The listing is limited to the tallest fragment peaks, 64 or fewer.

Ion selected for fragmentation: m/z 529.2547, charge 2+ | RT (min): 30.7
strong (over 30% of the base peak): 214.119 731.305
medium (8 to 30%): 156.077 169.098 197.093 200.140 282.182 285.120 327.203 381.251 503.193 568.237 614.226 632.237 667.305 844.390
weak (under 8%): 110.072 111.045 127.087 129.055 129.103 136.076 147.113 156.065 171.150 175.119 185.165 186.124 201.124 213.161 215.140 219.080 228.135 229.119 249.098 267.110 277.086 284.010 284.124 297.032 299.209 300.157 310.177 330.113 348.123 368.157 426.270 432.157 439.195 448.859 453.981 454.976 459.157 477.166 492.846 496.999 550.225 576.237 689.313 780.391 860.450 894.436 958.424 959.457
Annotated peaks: [(110.072, "immonium H"), (156.077, "y1"), (185.165, "int IV-28"), (186.124, "a2"), (197.093, "b2-17"), (200.140, "int NI-28"), (201.124, "int VE-28"), (213.161, "int IV"), (214.119, "b2"), (219.080, "int AM[+15.9949]"), (228.135, "int NI"), (229.119, "int VE"), (267.110, "y2-18"), (277.086, "int M[+15.9949]E"), (285.120, "y2"), (299.209, "a3"), (300.157, "int VEA"), (310.177, "b3-17"), (327.203, "b3"), (330.113, "int EAM[+15.9949]-18"), (348.123, "int EAM[+15.9949]"), (368.157, "y3-64"), (426.270, "b4"), (432.157, "y3"), (439.195, "y4-64"), (477.166, "int EAM[+15.9949]E"), (503.193, "y4"), (568.237, "y5-64"), (614.226, "y5-18"), (632.237, "y5"), (667.305, "y6-64"), (731.305, "y6"), (780.391, "y7-64"), (844.390, "y7"), (894.436, "y8-64"), (958.424, "y8")]
Proposed peptide: VNIVEAM[+15.9949]EH
P(correct): 0.99
PTMs: oxidation on M7
Theoretical neutral mass: 1056.4910 Da
Precursor mass error: +3.6 ppm
Order not shown by the fragments: none

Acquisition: The sample was prepared from Homo sapiens. Fragmentation: HCD.